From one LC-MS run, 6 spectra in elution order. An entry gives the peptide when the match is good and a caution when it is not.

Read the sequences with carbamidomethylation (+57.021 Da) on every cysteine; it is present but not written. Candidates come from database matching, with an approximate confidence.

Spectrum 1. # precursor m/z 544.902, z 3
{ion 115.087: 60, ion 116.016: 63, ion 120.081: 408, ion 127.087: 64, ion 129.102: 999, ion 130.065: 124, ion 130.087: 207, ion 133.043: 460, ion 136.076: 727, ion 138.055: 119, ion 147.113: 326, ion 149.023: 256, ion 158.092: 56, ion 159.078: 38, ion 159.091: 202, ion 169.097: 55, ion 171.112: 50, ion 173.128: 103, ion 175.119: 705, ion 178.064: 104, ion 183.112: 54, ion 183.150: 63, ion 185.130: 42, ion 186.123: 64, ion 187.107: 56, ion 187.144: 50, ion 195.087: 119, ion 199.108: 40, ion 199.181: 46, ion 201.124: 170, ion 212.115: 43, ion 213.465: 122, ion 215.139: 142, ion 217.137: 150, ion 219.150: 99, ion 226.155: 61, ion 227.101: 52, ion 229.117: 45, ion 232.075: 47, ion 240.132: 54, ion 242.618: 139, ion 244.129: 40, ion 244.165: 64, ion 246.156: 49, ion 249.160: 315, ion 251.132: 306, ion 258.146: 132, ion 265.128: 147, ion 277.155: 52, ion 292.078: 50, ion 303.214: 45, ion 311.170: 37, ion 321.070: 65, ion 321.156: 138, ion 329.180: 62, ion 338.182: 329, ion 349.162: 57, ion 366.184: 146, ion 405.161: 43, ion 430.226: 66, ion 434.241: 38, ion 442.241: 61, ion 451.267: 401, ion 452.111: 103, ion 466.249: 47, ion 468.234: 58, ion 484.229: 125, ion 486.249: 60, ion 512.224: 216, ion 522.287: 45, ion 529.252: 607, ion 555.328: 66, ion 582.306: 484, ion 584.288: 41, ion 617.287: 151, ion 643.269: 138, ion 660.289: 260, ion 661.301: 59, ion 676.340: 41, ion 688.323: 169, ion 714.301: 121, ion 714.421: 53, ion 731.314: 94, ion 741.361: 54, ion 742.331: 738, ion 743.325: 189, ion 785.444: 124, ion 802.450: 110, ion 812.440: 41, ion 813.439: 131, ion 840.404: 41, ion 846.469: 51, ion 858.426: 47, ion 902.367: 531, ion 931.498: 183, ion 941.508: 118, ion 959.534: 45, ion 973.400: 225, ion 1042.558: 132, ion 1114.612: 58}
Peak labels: 133.043 Imm-C(cam); 136.076 Imm-Y; 158.092 y1-NH3; 175.119 y1; 195.087 b2; 232.075 internal-AC; 249.160 internal-LY-CO; 265.128 b4(2+); 277.155 internal-LY; 292.078 internal-CM; 321.070 internal-CC; 321.156 y2-NH3; 338.182 y2; 349.162 b3-NH3; 366.184 b3; 405.161 internal-CML; 434.241 y3-NH3; 451.267 y3; 452.111 internal-CCM; 512.224 b4-NH3; 529.252 b4; 582.306 y4; 643.269 b5-NH3; 660.289 b5; 714.301 b6-NH3; 742.331 y5; 902.367 y6; 973.400 y7
Likeliest peptide: HGK(carb)YMACCMLYR (prob. 90%)

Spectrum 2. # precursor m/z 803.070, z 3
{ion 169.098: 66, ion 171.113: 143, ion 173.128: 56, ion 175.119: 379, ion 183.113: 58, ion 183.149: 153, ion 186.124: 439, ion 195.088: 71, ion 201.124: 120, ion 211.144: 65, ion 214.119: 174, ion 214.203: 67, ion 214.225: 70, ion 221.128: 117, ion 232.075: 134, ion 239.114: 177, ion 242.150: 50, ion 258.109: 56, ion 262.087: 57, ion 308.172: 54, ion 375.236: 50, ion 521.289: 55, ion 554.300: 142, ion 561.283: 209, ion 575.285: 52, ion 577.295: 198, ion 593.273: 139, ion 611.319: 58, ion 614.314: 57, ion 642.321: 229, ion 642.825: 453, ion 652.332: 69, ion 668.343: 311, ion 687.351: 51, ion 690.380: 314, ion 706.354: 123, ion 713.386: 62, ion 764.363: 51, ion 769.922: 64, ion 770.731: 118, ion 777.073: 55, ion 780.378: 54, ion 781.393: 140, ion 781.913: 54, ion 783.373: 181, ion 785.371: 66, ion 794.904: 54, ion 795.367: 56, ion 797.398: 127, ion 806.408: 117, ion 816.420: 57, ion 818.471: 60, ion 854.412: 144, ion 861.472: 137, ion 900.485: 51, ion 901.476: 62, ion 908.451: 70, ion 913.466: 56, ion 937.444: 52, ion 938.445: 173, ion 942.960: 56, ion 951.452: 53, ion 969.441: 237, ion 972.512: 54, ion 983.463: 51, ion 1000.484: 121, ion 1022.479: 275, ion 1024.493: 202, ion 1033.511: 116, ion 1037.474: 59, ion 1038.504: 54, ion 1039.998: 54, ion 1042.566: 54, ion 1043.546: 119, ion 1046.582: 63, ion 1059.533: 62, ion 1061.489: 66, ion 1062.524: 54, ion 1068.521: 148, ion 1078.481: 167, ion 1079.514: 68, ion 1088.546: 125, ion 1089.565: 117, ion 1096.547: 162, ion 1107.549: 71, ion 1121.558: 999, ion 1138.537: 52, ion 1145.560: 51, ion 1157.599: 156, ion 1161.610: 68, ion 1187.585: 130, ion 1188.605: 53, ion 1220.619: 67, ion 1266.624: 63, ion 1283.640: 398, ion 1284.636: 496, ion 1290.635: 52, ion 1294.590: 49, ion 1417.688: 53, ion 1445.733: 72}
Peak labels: 186.124 a2; 214.119 b2; 308.172 internal-LGH; 521.289 b5; 561.283 b11(2+); 642.321 y11(2+); 642.825 y11(2+) isotope; 652.332 b6; 780.378 b7; 908.451 b8; 983.463 y8-NH3; 1000.484 y8; 1022.479 b10; 1121.558 b11; 1145.560 y21(2+); 1266.624 y11-NH3; 1283.640 y11; 1284.636 y11 isotope
Likeliest peptide: NVLGHMQQGGVPSVFDRNYGTK as its M+3 isotope (prob. 65%) / NVLGHMQQGGVPSVFDRN(deam)YGTK as its M+2 isotope (prob. 25%)

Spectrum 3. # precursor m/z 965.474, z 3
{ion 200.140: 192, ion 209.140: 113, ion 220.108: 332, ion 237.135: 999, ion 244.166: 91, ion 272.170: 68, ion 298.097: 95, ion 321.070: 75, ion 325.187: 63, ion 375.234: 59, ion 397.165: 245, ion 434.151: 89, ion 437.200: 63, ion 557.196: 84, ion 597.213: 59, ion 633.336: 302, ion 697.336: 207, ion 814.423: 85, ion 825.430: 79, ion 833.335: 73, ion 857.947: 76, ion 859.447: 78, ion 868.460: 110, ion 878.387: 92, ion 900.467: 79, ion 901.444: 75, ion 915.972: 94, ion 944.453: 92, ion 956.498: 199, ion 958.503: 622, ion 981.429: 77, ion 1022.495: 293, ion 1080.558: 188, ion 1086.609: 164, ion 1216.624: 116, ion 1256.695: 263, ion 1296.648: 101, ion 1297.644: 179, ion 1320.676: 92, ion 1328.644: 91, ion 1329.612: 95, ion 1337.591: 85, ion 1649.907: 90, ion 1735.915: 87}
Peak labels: 209.140 a2; 237.135 b2; 397.165 b3; 434.151 internal-CCL; 557.196 b4; 597.213 internal-CCLY; 633.336 y5-CH4SO; 697.336 y5; 833.335 b6; 868.460 y16-CH4SO(2+); 900.467 y16(2+); 958.503 y8-CH4SO; 1022.495 y8; 1256.695 y11-CH4SO; 1296.648 y22-CH4SO(2+); 1328.644 y22(2+); 1735.915 y16-CH4SO
Likeliest peptide: VHCCLYFISPTGHGLKPLDVEFM(ox)R as its M+2 isotope (prob. 90%)

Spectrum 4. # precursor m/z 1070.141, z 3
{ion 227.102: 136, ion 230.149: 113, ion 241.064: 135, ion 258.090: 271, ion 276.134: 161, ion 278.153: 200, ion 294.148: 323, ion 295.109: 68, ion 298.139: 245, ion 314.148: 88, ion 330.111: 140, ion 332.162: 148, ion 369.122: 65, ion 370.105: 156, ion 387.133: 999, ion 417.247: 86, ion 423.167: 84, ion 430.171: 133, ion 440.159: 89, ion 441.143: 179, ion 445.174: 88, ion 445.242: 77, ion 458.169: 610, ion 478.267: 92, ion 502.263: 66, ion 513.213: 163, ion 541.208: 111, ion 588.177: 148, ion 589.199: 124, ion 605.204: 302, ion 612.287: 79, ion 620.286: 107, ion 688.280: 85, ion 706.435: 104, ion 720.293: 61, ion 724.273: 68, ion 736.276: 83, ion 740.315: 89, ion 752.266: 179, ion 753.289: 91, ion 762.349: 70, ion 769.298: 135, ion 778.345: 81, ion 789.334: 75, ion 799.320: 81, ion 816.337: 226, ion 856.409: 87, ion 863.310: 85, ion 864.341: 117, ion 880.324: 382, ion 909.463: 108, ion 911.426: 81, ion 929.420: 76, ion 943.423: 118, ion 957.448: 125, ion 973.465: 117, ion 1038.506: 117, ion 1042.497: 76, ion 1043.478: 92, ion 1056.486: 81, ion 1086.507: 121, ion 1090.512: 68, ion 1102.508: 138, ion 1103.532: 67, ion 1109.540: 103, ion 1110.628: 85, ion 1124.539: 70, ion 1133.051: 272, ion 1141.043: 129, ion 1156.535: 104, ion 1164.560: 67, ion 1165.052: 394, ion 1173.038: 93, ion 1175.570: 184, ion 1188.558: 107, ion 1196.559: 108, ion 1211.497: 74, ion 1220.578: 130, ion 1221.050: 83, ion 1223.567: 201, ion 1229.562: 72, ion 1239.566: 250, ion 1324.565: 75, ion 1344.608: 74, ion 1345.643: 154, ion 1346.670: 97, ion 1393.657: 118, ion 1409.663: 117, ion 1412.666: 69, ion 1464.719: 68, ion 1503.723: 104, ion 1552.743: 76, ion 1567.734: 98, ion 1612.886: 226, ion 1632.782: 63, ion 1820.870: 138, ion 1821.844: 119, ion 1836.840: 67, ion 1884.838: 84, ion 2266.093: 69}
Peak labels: 230.149 y2-CH4SO; 258.090 b2; 294.148 y2; 298.139 internal-PEA; 314.148 internal-PSF-H2O; 332.162 internal-PSF; 369.122 b3-H2O; 387.133 b3; 423.167 internal-M(ox)FQ; 440.159 b4-H2O; 445.174 internal-PEAM(ox); 445.242 internal-PSFL; 458.169 b4; 502.263 internal-PSFLG; 541.208 b5-CH4SO; 605.204 b5; 620.286 y10(2+); 724.273 a6; 752.266 b6; 816.337 b7-CH4SO; 863.310 b7-NH3; 880.324 b7; 909.463 y8-CH4SO; 973.465 y8; 1038.506 y9-CH4SO; 1102.508 y9; 1133.051 y21-CH4SO(2+); 1156.535 y21-NH3(2+); 1165.052 y21(2+); 1175.570 y10-CH4SO; 1239.566 y10; 1324.565 b11; 1409.663 y12; 1567.734 y14; 1632.782 y15-CH4SO; 1884.838 y17
Likeliest peptide: CPEAM(ox)FQPSFLGMESAGIHETTYNSIM(ox)K (prob. 30%) / CPEAM(ox)FQPSFLGM(ox)ESAGIHETTYNSIMK (prob. 5%)

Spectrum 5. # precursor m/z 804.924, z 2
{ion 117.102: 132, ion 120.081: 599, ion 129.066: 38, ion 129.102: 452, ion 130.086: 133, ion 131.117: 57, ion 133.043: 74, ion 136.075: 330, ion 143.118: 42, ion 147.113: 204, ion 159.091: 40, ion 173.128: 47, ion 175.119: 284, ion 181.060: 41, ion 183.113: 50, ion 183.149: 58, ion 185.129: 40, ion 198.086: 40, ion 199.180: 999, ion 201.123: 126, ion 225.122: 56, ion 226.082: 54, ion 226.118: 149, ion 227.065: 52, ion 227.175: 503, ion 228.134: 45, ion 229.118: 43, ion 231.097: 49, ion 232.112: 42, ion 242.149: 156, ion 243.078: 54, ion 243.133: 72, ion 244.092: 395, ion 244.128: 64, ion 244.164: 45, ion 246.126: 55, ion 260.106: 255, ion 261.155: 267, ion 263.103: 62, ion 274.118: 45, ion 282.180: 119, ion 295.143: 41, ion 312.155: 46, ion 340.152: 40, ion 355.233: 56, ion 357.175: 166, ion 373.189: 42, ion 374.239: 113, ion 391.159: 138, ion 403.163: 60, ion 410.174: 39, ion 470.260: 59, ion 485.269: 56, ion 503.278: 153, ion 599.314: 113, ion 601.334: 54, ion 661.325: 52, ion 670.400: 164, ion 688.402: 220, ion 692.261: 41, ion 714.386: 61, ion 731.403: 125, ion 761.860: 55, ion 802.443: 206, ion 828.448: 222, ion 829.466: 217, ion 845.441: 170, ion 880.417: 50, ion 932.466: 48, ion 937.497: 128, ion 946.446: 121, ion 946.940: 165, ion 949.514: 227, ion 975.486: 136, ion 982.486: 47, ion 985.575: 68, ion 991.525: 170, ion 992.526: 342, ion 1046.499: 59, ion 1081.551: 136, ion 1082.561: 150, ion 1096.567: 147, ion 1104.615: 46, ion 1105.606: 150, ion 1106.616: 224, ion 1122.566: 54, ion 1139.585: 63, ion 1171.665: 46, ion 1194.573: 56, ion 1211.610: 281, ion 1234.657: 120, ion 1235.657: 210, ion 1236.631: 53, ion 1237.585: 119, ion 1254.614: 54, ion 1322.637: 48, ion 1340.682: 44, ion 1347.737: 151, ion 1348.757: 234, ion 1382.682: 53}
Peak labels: 120.081 Imm-F; 129.102 y1-H2O; 130.086 y1-NH3; 147.113 y1; 199.180 a2; 227.175 b2; 244.128 y2-NH3; 261.155 y2; 355.233 b3; 357.175 internal-LQD; 374.239 y3; 391.159 internal-QDF; 470.260 b4; 485.269 y4-H2O; 503.278 y4; 599.314 b5-H2O; 714.386 y6-NH3; 731.403 y6; 845.441 y7; 975.486 y8-NH3; 992.526 y8; 1122.566 y9-NH3; 1139.585 y9; 1237.585 y10-NH3; 1254.614 y10; 1382.682 y11
Likeliest peptide: LLQDFFNGK(carb)ELNK (prob. 90%)

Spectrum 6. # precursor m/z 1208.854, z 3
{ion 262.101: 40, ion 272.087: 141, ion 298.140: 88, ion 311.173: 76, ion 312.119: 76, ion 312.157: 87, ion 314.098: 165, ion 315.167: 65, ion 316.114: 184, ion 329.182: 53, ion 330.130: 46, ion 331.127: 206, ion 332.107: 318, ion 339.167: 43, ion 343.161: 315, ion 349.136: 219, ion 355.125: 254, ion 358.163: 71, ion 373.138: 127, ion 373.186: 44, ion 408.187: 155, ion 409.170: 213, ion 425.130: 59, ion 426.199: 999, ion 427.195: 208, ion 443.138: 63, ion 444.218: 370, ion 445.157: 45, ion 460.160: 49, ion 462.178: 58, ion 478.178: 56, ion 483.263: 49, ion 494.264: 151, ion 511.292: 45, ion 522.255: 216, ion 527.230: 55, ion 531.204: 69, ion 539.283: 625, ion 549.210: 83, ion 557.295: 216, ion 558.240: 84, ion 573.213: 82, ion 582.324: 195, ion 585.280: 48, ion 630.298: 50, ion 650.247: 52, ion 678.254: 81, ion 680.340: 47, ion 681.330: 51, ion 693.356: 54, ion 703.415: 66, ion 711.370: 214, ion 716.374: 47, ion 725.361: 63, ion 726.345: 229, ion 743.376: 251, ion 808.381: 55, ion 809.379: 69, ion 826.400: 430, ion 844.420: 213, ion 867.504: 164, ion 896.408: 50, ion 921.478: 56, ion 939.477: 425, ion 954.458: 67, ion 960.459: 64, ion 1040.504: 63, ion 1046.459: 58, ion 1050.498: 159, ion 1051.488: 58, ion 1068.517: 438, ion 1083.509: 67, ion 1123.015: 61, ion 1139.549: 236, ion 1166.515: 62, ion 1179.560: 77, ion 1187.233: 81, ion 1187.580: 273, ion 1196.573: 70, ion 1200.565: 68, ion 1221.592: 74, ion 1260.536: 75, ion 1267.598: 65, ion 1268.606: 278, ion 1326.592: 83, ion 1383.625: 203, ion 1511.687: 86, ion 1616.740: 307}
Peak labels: 311.173 internal-NLT-H2O; 312.119 internal-EAE-H2O; 315.167 a3; 316.114 internal-DAE; 329.182 internal-NLT; 330.130 internal-EAE; 331.127 y3-H2O; 332.107 y3-NH3; 343.161 b3; 349.136 y3; 355.125 internal-EDQ-H2O; 358.163 internal-EDI; 373.138 internal-EDQ; 426.199 b4-H2O; 445.157 internal-EAED; 460.160 y4-H2O; 478.178 y4; 531.204 y5-H2O; 539.283 b5-H2O; 549.210 y5; 557.295 b5; 582.324 internal-PKEQV; 678.254 y6; 711.370 internal-PKEQVE; 725.361 b6-H2O; 726.345 b6-NH3; 743.376 b6; 826.400 b7-H2O; 844.420 b7; 1046.459 b9; 1616.740 y14
Likeliest peptide: DNLTLWTSDM(ox)AQDGDAEQPKEQVEDIEAEDQS as its M+1 isotope (prob. 85%)

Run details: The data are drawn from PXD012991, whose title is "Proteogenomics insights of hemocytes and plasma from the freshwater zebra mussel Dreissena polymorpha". Biological source: Dreissena polymorpha. The proteins underwent trypsin digestion. Acquisition was done on Q Exactive.